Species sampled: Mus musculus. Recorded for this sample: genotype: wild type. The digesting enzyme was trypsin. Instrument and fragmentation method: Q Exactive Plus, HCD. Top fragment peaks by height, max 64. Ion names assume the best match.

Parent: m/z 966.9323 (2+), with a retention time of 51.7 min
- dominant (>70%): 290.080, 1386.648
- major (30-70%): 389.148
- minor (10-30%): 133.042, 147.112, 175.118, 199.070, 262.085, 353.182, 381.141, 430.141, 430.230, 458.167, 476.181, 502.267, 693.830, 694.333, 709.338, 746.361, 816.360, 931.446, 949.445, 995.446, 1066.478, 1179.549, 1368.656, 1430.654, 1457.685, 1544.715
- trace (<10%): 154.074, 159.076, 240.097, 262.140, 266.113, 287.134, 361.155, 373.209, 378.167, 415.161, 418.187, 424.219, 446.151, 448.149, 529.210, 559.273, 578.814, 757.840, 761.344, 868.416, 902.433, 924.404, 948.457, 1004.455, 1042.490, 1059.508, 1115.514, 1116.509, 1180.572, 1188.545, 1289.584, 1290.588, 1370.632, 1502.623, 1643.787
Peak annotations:
147.112	y1 +K
262.140	y2 +D
746.361	y6
931.446	y8 +GQ
1059.508	y9 +Q
1188.545	y10 +E
1289.584	y11 +T
1386.648	y12 +P
693.830	y12^2
1457.685	y13 +A
1544.715	y14 +S
1643.787	y15 +V
290.080	b2 +C(cam)E
389.148	b3 +V
476.181	b4 +S
1042.490	y9-NH3
458.167	b4-H2O
529.210	b5-H2O
133.042	a1
262.085	a2
361.155	a3
159.076	int. SA
694.333	y12^2 iso1
1290.588	y11 iso1
First choice: C(cam)EVSAPTEQGQNLQEDK
Probability: 0.99
Modifications: carbamidomethylation on C1
Theoretical neutral mass: 1931.8531 Da
Mass error: -1.6 ppm
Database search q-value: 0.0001
Protein: Junctional adhesion molecule B (Jam2, Q9JI59)
Protein's organism: Mus musculus
Residues whose order the peaks leave open: C1-E2, G10-Q11, N12-E15